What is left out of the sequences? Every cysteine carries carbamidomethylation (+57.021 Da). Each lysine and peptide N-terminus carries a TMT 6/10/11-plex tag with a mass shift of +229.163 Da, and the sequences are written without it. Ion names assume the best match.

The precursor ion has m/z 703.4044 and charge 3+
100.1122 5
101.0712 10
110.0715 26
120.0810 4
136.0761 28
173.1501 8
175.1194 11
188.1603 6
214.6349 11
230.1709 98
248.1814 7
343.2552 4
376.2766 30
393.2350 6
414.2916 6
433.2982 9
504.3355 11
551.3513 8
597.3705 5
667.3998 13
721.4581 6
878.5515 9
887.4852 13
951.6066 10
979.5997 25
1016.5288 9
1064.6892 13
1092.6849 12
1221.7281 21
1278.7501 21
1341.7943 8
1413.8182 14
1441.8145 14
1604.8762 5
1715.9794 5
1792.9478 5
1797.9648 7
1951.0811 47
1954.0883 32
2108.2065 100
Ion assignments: 376.2766 y1 +K | 504.3355 y2 +Q | 667.3998 y3 +Y | 887.4852 y5 +GY | 1016.5288 y6 +E | 1715.9794 y11 | 393.2350 b1 +Y | 878.5515 b4 +GKA | 979.5997 b5 +T | 1092.6849 b6 +I | 1221.7281 b7 +E | 1278.7501 b8 +G | 1441.8145 b9 +Y | 1604.8762 b10 +Y | 951.6066 a5 | 1064.6892 a6 | 1413.8182 a9 | 2108.2065 precursor | 101.0712 Imm-Q | 136.0761 Imm-Y | 230.1709 whole tag
Plausible peptides:
#1 YGKATIEGYYQK 99%
Elemental formula: C90[13C]12H157N18[15N]3O26
Matched intensity: 68%
Bonds covered: 9 of 11
Protein: Phosphoacetylglucosamine mutase (PGM3, O95394)
Taxon: Homo sapiens
Precursor neutral mass: 2107.191 Da
Order not shown by the fragments: G2-A4

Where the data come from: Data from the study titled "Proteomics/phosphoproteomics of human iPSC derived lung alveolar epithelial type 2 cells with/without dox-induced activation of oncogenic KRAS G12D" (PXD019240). Material from Homo sapiens was analysed. Sample details: strain: iPSC line with NKX2-1 GFP and SFTPC tdTomato reporters; material: iPSC-derived alveolar epithelial type 2 cells; genotype: doxycycline-inducible KRAS G12D in AAVS1; extract: whole proteome; tmt mix: doxycycline vs vehicle. The proteins underwent trypsin digestion. The mass spectrometer used for acquisition was Q Exactive HF-X. Peaks come from MaxQuant's processed lists, in which most multiply charged fragments are given as 1+.